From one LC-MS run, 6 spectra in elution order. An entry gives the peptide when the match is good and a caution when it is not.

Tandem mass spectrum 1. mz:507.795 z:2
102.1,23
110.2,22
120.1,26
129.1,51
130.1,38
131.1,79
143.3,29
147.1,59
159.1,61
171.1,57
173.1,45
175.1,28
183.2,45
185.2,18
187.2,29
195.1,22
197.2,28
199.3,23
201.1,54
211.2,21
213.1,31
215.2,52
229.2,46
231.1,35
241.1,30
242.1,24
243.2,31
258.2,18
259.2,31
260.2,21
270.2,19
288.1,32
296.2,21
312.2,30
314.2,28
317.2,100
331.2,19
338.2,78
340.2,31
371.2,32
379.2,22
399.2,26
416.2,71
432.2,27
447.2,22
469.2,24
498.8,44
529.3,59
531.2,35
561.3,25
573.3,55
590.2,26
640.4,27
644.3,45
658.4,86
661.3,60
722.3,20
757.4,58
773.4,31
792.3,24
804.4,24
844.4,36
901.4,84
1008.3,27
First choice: LGAELVDLGK
Confidence: likely, 65%
Also possible: LGAEIVDLGK [long shot, 35%]
These differ only by I and L, which have the same mass.
Annotation for the leading candidate:
102.1,23 = none
110.2,22 = none
120.1,26 = none
129.1,51 = y(1)-H2O
130.1,38 = none
131.1,79 = none
143.3,29 = none
147.1,59 = y(1)
159.1,61 = none
171.1,57 = b(2)
173.1,45 = none
175.1,28 = none
183.2,45 = none
185.2,18 = none
187.2,29 = none
195.1,22 = none
197.2,28 = none
199.3,23 = none
201.1,54 = none
211.2,21 = none
213.1,31 = none
215.2,52 = none
229.2,46 = none
231.1,35 = none
241.1,30 = none
242.1,24 = b(3)
243.2,31 = none
258.2,18 = none
259.2,31 = none
260.2,21 = none
270.2,19 = none
288.1,32 = none
296.2,21 = none
312.2,30 = none
314.2,28 = none
317.2,100 = y(3)
331.2,19 = none
338.2,78 = none
340.2,31 = none
371.2,32 = b(4)
379.2,22 = none
399.2,26 = none
416.2,71 = none
432.2,27 = y(4)
447.2,22 = none
469.2,24 = none
498.8,44 = precursor-H2O++
529.3,59 = none
531.2,35 = y(5)
561.3,25 = none
573.3,55 = none
590.2,26 = none
640.4,27 = none
644.3,45 = y(6)
658.4,86 = none
661.3,60 = none
722.3,20 = none
757.4,58 = none
773.4,31 = y(7)
792.3,24 = none
804.4,24 = none
844.4,36 = y(8)
901.4,84 = y(9)
1008.3,27 = none

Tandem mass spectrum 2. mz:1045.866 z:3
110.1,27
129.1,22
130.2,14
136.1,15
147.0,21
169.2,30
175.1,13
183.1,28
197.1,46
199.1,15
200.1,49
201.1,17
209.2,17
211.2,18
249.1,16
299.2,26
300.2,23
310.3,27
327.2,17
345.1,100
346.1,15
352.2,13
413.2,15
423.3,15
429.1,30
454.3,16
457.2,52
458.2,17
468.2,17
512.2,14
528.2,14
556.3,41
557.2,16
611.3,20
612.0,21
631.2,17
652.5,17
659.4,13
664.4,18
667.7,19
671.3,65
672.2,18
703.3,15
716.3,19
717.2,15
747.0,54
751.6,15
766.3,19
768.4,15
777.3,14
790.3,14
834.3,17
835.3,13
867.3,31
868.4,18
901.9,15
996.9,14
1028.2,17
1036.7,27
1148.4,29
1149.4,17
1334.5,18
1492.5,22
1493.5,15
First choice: TFAHVDPVKEPIPVIPTC(cam)HYMMGGIPTK
Confidence: near certain, 99%
Elemental formula: C143H223N35O38S3; Order not shown by the fragments: T1-F2, A3-H4, K9-P11, P16-Y20, M22-I25, P26-T27
Annotation:
110.1,27 = immonium H
129.1,22 = none
130.2,14 = none
136.1,15 = immonium Y
147.0,21 = y(1)
169.2,30 = none
175.1,13 = none
183.1,28 = none
197.1,46 = none
199.1,15 = none
200.1,49 = none
201.1,17 = none
209.2,17 = none
211.2,18 = none
249.1,16 = b(2)
299.2,26 = none
300.2,23 = none
310.3,27 = none
327.2,17 = y(3)-H2O
345.1,100 = y(3)
346.1,15 = none
352.2,13 = y(7)++
413.2,15 = none
423.3,15 = none
429.1,30 = a(4)
454.3,16 = none
457.2,52 = b(4)
458.2,17 = none
468.2,17 = none
512.2,14 = none
528.2,14 = a(5)
556.3,41 = b(5)
557.2,16 = b(5) iso1
611.3,20 = b(11)++
612.0,21 = none
631.2,17 = none
652.5,17 = none
659.4,13 = none
664.4,18 = none
667.7,19 = b(12)++
671.3,65 = b(6)
672.2,18 = b(6) iso1
703.3,15 = y(7)
716.3,19 = b(13)++
717.2,15 = none
747.0,54 = y(13)++
751.6,15 = none
766.3,19 = b(14)++
768.4,15 = b(7) or b(20)+++
777.3,14 = none
790.3,14 = y(21)+++
834.3,17 = y(8)
835.3,13 = none
867.3,31 = b(8)
868.4,18 = b(8) iso1
901.9,15 = y(16)++
996.9,14 = none
1028.2,17 = none
1036.7,27 = none
1148.4,29 = none
1149.4,17 = none
1334.5,18 = b(12)
1492.5,22 = y(13)
1493.5,15 = y(13) iso1

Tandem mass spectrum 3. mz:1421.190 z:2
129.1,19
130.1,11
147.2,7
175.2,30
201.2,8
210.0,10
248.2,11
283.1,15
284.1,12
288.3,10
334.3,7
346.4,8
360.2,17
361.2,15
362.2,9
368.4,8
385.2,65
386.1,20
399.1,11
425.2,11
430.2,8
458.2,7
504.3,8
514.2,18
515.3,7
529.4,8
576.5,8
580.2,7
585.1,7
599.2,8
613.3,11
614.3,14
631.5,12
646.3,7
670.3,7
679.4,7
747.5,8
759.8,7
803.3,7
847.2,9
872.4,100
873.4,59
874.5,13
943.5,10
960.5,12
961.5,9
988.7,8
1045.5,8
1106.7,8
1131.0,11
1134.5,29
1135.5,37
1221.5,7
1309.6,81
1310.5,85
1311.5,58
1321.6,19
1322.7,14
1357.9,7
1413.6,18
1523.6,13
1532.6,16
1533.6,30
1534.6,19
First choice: RLDEVYALYADPDADFDKLAAEQGR
Confidence: very likely, 90%
Elemental formula: C125H189N33O43; Order not shown by the fragments: R1-D3, Y6-L8, Y9-D11, P12-D15, F16-D17, K18-L19, A20-E22, Q23-G24
Annotation:
129.1,19 = a(1)
130.1,11 = none
147.2,7 = none
175.2,30 = y(1)
201.2,8 = none
210.0,10 = none
248.2,11 = none
283.1,15 = none
284.1,12 = none
288.3,10 = none
334.3,7 = none
346.4,8 = none
360.2,17 = y(3)
361.2,15 = none
362.2,9 = none
368.4,8 = b(3)-NH3
385.2,65 = b(3)
386.1,20 = b(3) iso1
399.1,11 = none
425.2,11 = none
430.2,8 = none
458.2,7 = none
504.3,8 = none
514.2,18 = b(4)
515.3,7 = b(4) iso1
529.4,8 = none
576.5,8 = none
580.2,7 = none
585.1,7 = none
599.2,8 = none
613.3,11 = b(5)
614.3,14 = y(6)-NH3
631.5,12 = y(6)
646.3,7 = none
670.3,7 = none
679.4,7 = none
747.5,8 = none
759.8,7 = none
803.3,7 = none
847.2,9 = none
872.4,100 = y(8)
873.4,59 = y(8) iso1
874.5,13 = none
943.5,10 = b(8)-NH3
960.5,12 = b(8)
961.5,9 = b(8) iso1
988.7,8 = none
1045.5,8 = none
1106.7,8 = none
1131.0,11 = none
1134.5,29 = y(10)
1135.5,37 = none
1221.5,7 = none
1309.6,81 = b(11)
1310.5,85 = none
1311.5,58 = none
1321.6,19 = none
1322.7,14 = none
1357.9,7 = none
1413.6,18 = none
1523.6,13 = none
1532.6,16 = y(14)
1533.6,30 = none
1534.6,19 = none

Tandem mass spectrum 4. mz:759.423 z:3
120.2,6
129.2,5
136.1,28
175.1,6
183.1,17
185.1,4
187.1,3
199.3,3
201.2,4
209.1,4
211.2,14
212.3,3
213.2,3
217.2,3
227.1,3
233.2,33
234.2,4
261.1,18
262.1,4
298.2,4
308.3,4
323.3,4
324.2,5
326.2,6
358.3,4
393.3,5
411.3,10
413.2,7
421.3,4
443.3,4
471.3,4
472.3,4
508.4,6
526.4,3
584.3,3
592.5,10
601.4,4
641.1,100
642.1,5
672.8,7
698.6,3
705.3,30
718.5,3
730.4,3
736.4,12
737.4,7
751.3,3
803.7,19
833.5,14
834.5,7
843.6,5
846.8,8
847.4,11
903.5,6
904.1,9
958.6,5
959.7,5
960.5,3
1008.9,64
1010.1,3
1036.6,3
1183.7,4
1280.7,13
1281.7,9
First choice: YPPIISPIDPPKDLEEAILR
Confidence: near certain, 99%
Elemental formula: C106H170N24O31; Protein: YomR (SPN3US_0168, G5DER1); Protein's organism: Salmonella phage; Order not shown by the fragments: P7-I8, P11-K12, E16-A17
Annotation:
120.2,6 = none
129.2,5 = none
136.1,28 = immonium Y
175.1,6 = y(1)
183.1,17 = none
185.1,4 = none
187.1,3 = none
199.3,3 = none
201.2,4 = y(3)++
209.1,4 = none
211.2,14 = none
212.3,3 = none
213.2,3 = none
217.2,3 = none
227.1,3 = none
233.2,33 = a(2)
234.2,4 = none
261.1,18 = b(2)
262.1,4 = none
298.2,4 = none
308.3,4 = none
323.3,4 = none
324.2,5 = none
326.2,6 = none
358.3,4 = b(3)
393.3,5 = none
411.3,10 = none
413.2,7 = none
421.3,4 = none
443.3,4 = none
471.3,4 = b(4)
472.3,4 = none
508.4,6 = none
526.4,3 = none
584.3,3 = none
592.5,10 = y(10)++
601.4,4 = y(5)
641.1,100 = y(11)++
642.1,5 = none
672.8,7 = none
698.6,3 = y(12)++
705.3,30 = y(19)+++
718.5,3 = none
730.4,3 = y(6)
736.4,12 = none
737.4,7 = none
751.3,3 = none
803.7,19 = y(14)++
833.5,14 = none
834.5,7 = none
843.6,5 = y(7)
846.8,8 = none
847.4,11 = y(15)++
903.5,6 = none
904.1,9 = none
958.6,5 = y(8)
959.7,5 = none
960.5,3 = none
1008.9,64 = y(18)++
1010.1,3 = none
1036.6,3 = none
1183.7,4 = y(10)
1280.7,13 = y(11)
1281.7,9 = y(11) iso1

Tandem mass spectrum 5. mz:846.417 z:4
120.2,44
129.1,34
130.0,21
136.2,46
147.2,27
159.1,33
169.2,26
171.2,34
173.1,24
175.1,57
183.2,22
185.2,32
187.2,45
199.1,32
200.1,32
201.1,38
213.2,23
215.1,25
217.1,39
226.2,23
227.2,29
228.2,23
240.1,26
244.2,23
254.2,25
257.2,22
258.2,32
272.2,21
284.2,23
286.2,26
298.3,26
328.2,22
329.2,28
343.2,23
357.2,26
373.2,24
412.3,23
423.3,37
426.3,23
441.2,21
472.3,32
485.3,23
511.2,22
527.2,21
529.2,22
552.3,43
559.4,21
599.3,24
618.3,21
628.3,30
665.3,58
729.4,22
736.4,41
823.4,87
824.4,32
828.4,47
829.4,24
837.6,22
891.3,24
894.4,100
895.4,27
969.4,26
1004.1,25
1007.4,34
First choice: TDTSDADGQIVQERPVTFSAEQLASALETFR
Confidence: very likely, 90%
Elemental formula: C144H228N40O54; Order not shown by the fragments: T1-D2, T3-Q9, I10-Q22, T29-F30
Annotation:
120.2,44 = immonium F
129.1,34 = none
130.0,21 = none
136.2,46 = none
147.2,27 = none
159.1,33 = none
169.2,26 = none
171.2,34 = none
173.1,24 = none
175.1,57 = y(1)
183.2,22 = none
185.2,32 = none
187.2,45 = none
199.1,32 = none
200.1,32 = none
201.1,38 = none
213.2,23 = none
215.1,25 = none
217.1,39 = b(2)
226.2,23 = none
227.2,29 = none
228.2,23 = none
240.1,26 = none
244.2,23 = none
254.2,25 = none
257.2,22 = none
258.2,32 = none
272.2,21 = none
284.2,23 = none
286.2,26 = none
298.3,26 = none
328.2,22 = none
329.2,28 = none
343.2,23 = none
357.2,26 = none
373.2,24 = none
412.3,23 = y(7)++
423.3,37 = y(3)
426.3,23 = none
441.2,21 = none
472.3,32 = none
485.3,23 = none
511.2,22 = none
527.2,21 = none
529.2,22 = none
552.3,43 = y(4)
559.4,21 = none
599.3,24 = none
618.3,21 = none
628.3,30 = none
665.3,58 = y(5)
729.4,22 = none
736.4,41 = y(6)
823.4,87 = y(7)
824.4,32 = y(7) iso1
828.4,47 = none
829.4,24 = none
837.6,22 = none
891.3,24 = b(9)
894.4,100 = y(8)
895.4,27 = y(8) iso1
969.4,26 = none
1004.1,25 = none
1007.4,34 = y(9)

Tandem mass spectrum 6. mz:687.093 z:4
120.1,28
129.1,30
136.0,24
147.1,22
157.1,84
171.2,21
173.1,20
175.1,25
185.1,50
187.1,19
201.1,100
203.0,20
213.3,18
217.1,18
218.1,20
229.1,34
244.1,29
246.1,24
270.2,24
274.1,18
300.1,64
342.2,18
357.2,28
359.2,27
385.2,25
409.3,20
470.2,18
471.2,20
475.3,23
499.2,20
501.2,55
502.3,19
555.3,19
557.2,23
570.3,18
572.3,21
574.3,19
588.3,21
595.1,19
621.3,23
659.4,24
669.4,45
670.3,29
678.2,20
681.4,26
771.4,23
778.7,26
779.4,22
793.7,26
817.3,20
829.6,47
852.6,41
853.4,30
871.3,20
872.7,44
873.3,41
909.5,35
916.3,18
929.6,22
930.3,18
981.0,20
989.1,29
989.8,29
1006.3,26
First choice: ALDIAGDIC(cam)IYTNHFHTIEELTAK
Confidence: very likely, 90%
Elemental formula: C122H189N31O39S; Order not shown by the fragments: A1-L2, I4-I8, Y11-H14, F15-T22
Annotation:
120.1,28 = immonium F
129.1,30 = y(1)-H2O
136.0,24 = immonium Y
147.1,22 = y(1)
157.1,84 = a(2)
171.2,21 = none
173.1,20 = none
175.1,25 = none
185.1,50 = b(2)
187.1,19 = none
201.1,100 = none
203.0,20 = none
213.3,18 = none
217.1,18 = none
218.1,20 = y(2)
229.1,34 = none
244.1,29 = none
246.1,24 = none
270.2,24 = none
274.1,18 = none
300.1,64 = b(3)
342.2,18 = none
357.2,28 = none
359.2,27 = none
385.2,25 = a(4) or b(8)++
409.3,20 = none
470.2,18 = none
471.2,20 = none
475.3,23 = none
499.2,20 = none
501.2,55 = none
502.3,19 = none
555.3,19 = none
557.2,23 = none
570.3,18 = none
572.3,21 = none
574.3,19 = none
588.3,21 = none
595.1,19 = none
621.3,23 = none
659.4,24 = none
669.4,45 = none
670.3,29 = none
678.2,20 = none
681.4,26 = none
771.4,23 = none
778.7,26 = none
779.4,22 = b(14)++
793.7,26 = none
817.3,20 = none
829.6,47 = none
852.6,41 = y(14)++
853.4,30 = none
871.3,20 = none
872.7,44 = none
873.3,41 = none
909.5,35 = none
916.3,18 = none
929.6,22 = b(9)
930.3,18 = none
981.0,20 = none
989.1,29 = y(16)++
989.8,29 = none
1006.3,26 = none

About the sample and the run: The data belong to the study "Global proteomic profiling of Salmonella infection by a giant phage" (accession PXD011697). The sample was sourced from Salmonella phage SPN3US. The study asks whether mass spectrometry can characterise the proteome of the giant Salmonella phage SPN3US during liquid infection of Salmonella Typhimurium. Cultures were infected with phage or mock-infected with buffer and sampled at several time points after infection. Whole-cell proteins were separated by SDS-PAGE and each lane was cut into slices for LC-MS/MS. Sample details: material: cells; medium: M9CA medium with glucose. The proteins underwent trypsin digestion. Instrument = Orbitrap Fusion Lumos. The fragment scans are low resolution (about ±0.5 m/z).